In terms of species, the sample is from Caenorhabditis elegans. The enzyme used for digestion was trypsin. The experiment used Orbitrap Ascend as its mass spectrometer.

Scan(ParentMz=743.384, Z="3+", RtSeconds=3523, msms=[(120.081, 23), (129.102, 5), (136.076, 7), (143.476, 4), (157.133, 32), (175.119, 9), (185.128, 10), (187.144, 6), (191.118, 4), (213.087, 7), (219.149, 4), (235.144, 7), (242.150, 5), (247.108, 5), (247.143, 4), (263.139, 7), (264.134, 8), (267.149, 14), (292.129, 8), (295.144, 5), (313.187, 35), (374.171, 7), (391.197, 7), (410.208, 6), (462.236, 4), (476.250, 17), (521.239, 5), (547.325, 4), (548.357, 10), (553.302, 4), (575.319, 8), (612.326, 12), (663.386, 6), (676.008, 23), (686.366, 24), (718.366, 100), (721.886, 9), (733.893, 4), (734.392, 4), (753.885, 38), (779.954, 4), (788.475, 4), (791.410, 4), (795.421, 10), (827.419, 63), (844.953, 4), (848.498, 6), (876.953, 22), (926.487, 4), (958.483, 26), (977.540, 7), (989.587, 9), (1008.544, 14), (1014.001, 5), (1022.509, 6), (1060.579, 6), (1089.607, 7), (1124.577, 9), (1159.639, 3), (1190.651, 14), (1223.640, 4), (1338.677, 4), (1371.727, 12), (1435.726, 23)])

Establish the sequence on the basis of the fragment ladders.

The precursor has m/z 743.384 and charge 3+, which gives a neutral mass of 2227.130 Da.

Starting from water plus a proton (19.018), the y series reads from the C-terminus:
y1 175.119: +156.101 = R
y ion 548.357: +373.238 = residues not identified by this step
y ion 663.386: +115.029 = D
y ion 848.498: +185.112 = K(+57.02)
y ion 977.540: +129.042 = E
y ion 1124.577: +147.037 = M(+15.99)
y ion 1223.640: +99.063 = V
y ion 1338.677: +115.037 = D
y ion 1435.726: +97.049 = P
The last y ion falls 792.41 short of MH+, which corresponds to residues not identified by this step

The b ions, taken from the N-terminus, build up from a proton (1.007):
b2 185.128: +184.121 = a gap that could be A + L/I
b3 313.187: +128.059 = Q
b4 476.250: +163.063 = Y
b5 575.319: +99.069 = V

The complement of y 1435.726 lies 218.10 from b 575.319: a gap that could be A + F

What the steps support is [184.121]QYV[218.10]PDVM[Oxidation]EK[Carbamidomethyl]D[373.238]R; they leave the rest open.

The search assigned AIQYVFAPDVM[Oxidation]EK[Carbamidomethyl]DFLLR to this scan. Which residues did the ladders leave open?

184.121 Da is AI, whose residues add up to 184.121.
218.10 Da is FA, whose residues add up to 218.106.
373.238 Da is FLL, whose residues add up to 373.237.
The whole peptide comes to 2227.135 Da, against 2227.130 measured.

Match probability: 85%
Assigned peaks:
* 175.119 = y1
* 548.357 = y4
* 663.386 = y5
* 848.498 = y6
* 977.540 = y7
* 1124.577 = y8
* 1223.640 = y9
* 612.326 = y9 2+
* 1338.677 = y10
* 1435.726 = y11
* 718.366 = y11 2+
* 753.885 = y12 2+
* 827.419 = y13 2+
* 876.953 = y14 2+
* 958.483 = y15 2+
* 1022.509 = y16 2+
* 185.128 = b2
* 313.187 = b3
* 476.250 = b4
* 575.319 = b5
* 1060.579 = y8-CH4SO
* 1159.639 = y9-CH4SO
* 1371.727 = y11-CH4SO
* 686.366 = y11-CH4SO 2+
* 721.886 = y12-CH4SO 2+
* 795.421 = y13-CH4SO 2+
* 844.953 = y14-CH4SO 2+
* 926.487 = y15-CH4SO 2+
* 1014.001 = y16-NH3 2+
* 157.133 = a2
* 547.325 = a5
* 213.087 = internal PD
* 219.149 = internal VF-CO
* 235.144 = internal YV-CO
* 242.150 = internal IQ
* 247.143 = internal VF
* 263.139 = internal YV
* 264.134 = internal QY-CO
* 292.129 = internal QY
* 391.197 = internal QYV
* 410.208 = internal YVF
* 120.081 = imm(F)
* 136.076 = imm(Y)